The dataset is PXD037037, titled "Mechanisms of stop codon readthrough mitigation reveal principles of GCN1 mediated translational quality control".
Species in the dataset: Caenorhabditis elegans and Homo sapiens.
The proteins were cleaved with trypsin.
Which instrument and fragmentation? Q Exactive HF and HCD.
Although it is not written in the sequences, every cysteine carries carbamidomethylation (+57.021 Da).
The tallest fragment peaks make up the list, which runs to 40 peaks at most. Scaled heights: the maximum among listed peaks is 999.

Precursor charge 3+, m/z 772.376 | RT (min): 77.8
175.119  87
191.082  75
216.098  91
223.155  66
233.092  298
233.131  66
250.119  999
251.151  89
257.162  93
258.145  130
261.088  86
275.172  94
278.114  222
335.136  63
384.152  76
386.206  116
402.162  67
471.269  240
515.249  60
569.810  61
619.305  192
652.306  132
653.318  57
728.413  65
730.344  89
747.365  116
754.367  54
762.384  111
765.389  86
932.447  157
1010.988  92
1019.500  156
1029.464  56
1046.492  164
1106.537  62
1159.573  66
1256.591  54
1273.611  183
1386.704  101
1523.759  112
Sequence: NYGENTIHININGQQSQEQK
Probability: 99%
Calculated mass: 2314.0938 Da
Share of listed intensity explained: 74%
Bond coverage: 11 of 19
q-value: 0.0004
Protein: Vitellogenin-6 (vit-6, P18948)
Position in protein: 1181-1200
Observed mass: 2314.106 Da
Specificity: one end was not made by the enzyme
Residues whose order the peaks leave open: N1-Y2, E4-I7, G13-Q14, S16-E18, Q19-K20
Fragment matches:
175.119  87 [?]
191.082  75 [?]
216.098  91 [int(NT)]
223.155  66 [int(IH-CO)]
233.092  298 [?]
233.131  66 [?]
250.119  999 [a2]
251.151  89 [int(IH)]
257.162  93 [y2-H2O]
258.145  130 [y2-NH3]
261.088  86 [b2-NH3]
275.172  94 [y2]
278.114  222 [b2]
335.136  63 [b3]
384.152  76 [?]
386.206  116 [y3-H2O]
402.162  67 [int(GENT)]
471.269  240 [?]
515.249  60 [y4-NH3]
569.810  61 [?]
619.305  192 [y5]
652.306  132 [?]
653.318  57 [?]
728.413  65 [?]
730.344  89 [y6-NH3]
747.365  116 [y6]
754.367  54 [?]
762.384  111 [y13++]
765.389  86 [?]
932.447  157 [y8]
1010.988  92 [y18-NH3++]
1019.500  156 [y18++]
1029.464  56 [y9-NH3]
1046.492  164 [y9]
1106.537  62 [?]
1159.573  66 [y10]
1256.591  54 [y11-NH3]
1273.611  183 [y11]
1386.704  101 [y12]
1523.759  112 [y13]